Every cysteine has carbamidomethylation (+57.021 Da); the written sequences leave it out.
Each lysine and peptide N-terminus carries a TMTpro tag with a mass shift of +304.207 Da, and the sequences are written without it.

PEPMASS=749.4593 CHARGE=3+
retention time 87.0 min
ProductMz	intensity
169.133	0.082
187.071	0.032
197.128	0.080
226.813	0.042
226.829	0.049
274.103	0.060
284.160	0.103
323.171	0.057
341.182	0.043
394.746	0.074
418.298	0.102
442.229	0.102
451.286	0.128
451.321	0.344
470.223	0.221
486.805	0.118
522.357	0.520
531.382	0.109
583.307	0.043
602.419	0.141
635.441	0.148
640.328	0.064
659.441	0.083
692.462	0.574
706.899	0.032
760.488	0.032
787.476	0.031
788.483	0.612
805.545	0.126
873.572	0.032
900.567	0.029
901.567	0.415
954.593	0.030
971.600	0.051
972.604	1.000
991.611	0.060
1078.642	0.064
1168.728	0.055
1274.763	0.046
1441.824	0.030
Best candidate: LLAGELAPVSGEIGLAK (0.99)
Modified residues: only the fixed ones; Elemental formula: C90[13C]14H178N20[15N]4O29; Calculated mass: 2245.3543 Da; Mass error: +0.8 ppm; Residues the ladder does not order: P8-V9, G11-E12
Assigned peaks: 169.133 int PV-CO; 187.071 int GE; 197.128 int PV; 274.103 int SGE; 284.160 int PVS; 341.182 int PVSG; 418.298 b1; 451.321 y1; 470.223 int PVSGE; 522.357 y2; 531.382 b2; 583.307 int PVSGEI; 602.419 b3; 635.441 y3; 659.441 b4; 692.462 y4; 760.488 a5; 788.483 b5; 805.545 y5; 873.572 a6; 901.567 b6; 954.593 b7-H2O; 972.604 b7; 991.611 y7; 1078.642 y8; 1168.728 b9; 1274.763 y10; 1441.824 b12

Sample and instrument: Peptides were produced with trypsin as the protease. The mass spectrometer used for acquisition was Orbitrap Fusion Lumos.